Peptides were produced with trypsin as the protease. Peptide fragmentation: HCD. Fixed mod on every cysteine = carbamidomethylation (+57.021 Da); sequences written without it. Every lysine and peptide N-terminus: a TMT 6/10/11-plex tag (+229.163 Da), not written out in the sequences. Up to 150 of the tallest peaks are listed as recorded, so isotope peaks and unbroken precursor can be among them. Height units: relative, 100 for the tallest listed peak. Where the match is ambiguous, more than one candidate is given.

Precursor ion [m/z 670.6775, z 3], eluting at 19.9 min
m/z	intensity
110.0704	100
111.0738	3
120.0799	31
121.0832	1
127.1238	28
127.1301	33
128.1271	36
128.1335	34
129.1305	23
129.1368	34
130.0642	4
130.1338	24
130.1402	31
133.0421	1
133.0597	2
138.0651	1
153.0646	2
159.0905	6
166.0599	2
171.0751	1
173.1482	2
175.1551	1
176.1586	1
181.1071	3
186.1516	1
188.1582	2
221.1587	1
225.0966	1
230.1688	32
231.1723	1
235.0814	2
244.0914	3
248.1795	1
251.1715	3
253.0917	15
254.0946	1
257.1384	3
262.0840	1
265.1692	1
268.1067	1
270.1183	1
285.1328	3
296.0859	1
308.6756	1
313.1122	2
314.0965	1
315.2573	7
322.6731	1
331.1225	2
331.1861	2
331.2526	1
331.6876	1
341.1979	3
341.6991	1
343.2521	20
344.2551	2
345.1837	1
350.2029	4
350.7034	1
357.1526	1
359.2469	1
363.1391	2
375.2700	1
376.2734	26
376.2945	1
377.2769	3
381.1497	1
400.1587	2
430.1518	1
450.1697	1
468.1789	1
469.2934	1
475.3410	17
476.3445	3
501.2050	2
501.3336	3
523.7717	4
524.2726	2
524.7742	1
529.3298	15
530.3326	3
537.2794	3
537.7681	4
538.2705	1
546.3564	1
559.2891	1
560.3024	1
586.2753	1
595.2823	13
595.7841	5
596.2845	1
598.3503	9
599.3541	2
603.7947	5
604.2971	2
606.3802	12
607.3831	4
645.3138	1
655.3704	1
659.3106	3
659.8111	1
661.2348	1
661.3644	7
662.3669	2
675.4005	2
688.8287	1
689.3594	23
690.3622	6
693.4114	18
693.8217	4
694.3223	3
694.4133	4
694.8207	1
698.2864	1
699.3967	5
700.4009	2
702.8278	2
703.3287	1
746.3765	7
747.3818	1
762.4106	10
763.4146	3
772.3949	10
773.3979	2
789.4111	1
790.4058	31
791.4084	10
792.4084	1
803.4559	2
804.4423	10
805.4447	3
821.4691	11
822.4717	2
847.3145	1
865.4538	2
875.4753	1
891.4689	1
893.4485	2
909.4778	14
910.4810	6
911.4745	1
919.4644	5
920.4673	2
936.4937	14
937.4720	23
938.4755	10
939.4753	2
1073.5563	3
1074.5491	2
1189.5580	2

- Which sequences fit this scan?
  #1 LWCTFHDQSMVK 99%

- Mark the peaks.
  m/z 110.0704: imm H
m/z 111.0738: imm H iso1
m/z 120.0799: imm F
m/z 121.0832: imm F iso1
m/z 127.1238: reporter
m/z 127.1301: reporter
m/z 128.1271: reporter
m/z 128.1335: reporter
m/z 129.1305: reporter
m/z 129.1368: reporter
m/z 130.1338: reporter
m/z 130.1402: reporter
m/z 133.0421: imm C(cam)
m/z 159.0905: imm W
m/z 225.0966: int HD-CO
m/z 230.1688: tag ion
m/z 231.1723: tag ion iso1
m/z 244.0914: int DQ
m/z 253.0917: int HD
m/z 254.0946: int HD iso1
m/z 257.1384: int FH-CO
m/z 262.0840: int CT
m/z 285.1328: int FH
m/z 313.1122: int DQS-H2O
m/z 315.2573: a1
m/z 331.1225: int DQS
m/z 343.2521: b1
m/z 344.2551: b1 iso1
m/z 359.2469: y1-NH3
m/z 376.2734: y1
m/z 377.2769: y1 iso1
m/z 381.1497: int HDQ
m/z 400.1587: int FHD
m/z 468.1789: int HDQS
m/z 475.3410: y2
m/z 476.3445: y2 iso1
m/z 501.2050: int TFHD
m/z 501.3336: a2
m/z 529.3298: b2
m/z 530.3326: b2 iso1
m/z 537.2794: y7(2+)
m/z 537.7681: b6(2+)
m/z 538.2705: b6(2+) iso1
m/z 586.2753: b7-H2O(2+)
m/z 595.2823: b7(2+)
m/z 595.7841: b7(2+) iso1
m/z 596.2845: b7(2+) iso2
m/z 606.3802: y3
m/z 607.3831: y3 iso1
m/z 659.3106: b8(2+)
m/z 659.8111: b8(2+) iso1
m/z 661.3644: a3
m/z 662.3669: a3 iso1
m/z 675.4005: y4-H2O
m/z 689.3594: b3
m/z 690.3622: b3 iso1
m/z 693.4114: y4
m/z 693.8217: b9-H2O(2+)
m/z 694.3223: b9-H2O(2+) iso1
m/z 694.4133: y4 iso1
m/z 694.8207: b9-H2O(2+) iso2
m/z 702.8278: b9(2+)
m/z 703.3287: b9(2+) iso1
m/z 762.4106: a4
m/z 763.4146: a4 iso1
m/z 772.3949: b4-H2O
m/z 773.3979: b4-H2O iso1
m/z 790.4058: b4
m/z 791.4084: b4 iso1
m/z 792.4084: b4 iso2
m/z 803.4559: y5-H2O
m/z 804.4423: y5-NH3
m/z 805.4447: y5-NH3 iso1
m/z 821.4691: y5
m/z 822.4717: y5 iso1
m/z 909.4778: a5
m/z 910.4810: a5 iso1
m/z 919.4644: b5-H2O
m/z 920.4673: b5-H2O iso1
m/z 936.4937: y6
m/z 937.4720: b5
m/z 938.4755: b5 iso1
m/z 939.4753: b5 iso2
m/z 1073.5563: y7
m/z 1189.5580: b7

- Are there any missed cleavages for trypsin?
  No.

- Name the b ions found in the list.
  b1, b2, b3, b4, b5, b6, b7, b8 and b9.

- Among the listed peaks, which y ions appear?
  y1, y2, y3, y4, y5, y6 and y7.